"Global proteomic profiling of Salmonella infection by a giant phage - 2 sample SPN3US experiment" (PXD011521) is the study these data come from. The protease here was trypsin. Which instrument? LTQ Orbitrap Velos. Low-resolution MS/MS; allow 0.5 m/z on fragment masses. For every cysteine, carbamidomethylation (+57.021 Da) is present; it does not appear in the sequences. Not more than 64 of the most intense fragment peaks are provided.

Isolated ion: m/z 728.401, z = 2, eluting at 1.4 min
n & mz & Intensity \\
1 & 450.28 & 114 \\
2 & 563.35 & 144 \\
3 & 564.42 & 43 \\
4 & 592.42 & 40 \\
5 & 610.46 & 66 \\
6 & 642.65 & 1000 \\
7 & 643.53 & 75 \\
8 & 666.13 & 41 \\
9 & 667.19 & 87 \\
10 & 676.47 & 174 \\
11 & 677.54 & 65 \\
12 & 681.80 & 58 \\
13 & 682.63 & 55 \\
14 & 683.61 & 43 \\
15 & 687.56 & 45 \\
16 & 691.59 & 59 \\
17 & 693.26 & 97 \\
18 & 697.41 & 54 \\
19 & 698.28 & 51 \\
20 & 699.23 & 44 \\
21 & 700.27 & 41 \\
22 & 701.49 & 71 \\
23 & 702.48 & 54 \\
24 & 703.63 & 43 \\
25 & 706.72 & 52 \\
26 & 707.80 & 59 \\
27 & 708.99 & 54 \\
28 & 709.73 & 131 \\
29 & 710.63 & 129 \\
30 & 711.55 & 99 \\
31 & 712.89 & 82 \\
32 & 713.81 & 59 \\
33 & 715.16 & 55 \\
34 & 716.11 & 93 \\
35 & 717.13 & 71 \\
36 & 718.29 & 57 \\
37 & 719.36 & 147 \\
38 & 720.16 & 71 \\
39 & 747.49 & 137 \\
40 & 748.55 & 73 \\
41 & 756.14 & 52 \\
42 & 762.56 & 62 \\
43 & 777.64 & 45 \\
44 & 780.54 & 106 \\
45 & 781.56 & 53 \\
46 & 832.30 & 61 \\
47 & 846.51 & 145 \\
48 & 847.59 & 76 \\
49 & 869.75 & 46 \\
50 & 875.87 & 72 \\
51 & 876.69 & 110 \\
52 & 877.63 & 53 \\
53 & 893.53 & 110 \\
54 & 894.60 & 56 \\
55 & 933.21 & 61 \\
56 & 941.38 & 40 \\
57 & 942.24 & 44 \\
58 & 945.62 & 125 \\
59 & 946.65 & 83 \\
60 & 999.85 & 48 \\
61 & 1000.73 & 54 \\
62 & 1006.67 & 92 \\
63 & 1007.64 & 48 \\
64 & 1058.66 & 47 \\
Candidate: ATPGAIVVAIICDR, probability 0.99
PTMs: only the fixed ones; Formula: C63H110N18O19S; Calculated monoisotopic mass: 1454.7915 Da; Backbone bonds with an ion: 9 of 13; Order not shown by the fragments: P3-A5, C12-R14
Annotation:
- 450.28: y3
- 563.35: y4
- 564.42: y4 13C
- 592.42: b7-H2O
- 610.46: b7
- 642.65: y12 2+
- 676.47: y5
- 677.54: y5 13C
- 691.59: b8-H2O
- 693.26: y13 2+
- 719.36: prec-H2O 2+
- 747.49: y6
- 748.55: y6 13C
- 762.56: b9-H2O
- 780.54: b9
- 781.56: b9 13C
- 846.51: y7
- 847.59: y7 13C
- 893.53: b10
- 894.60: b10 13C
- 945.62: y8
- 946.65: y8 13C
- 1006.67: b11
- 1007.64: b11 13C
- 1058.66: y9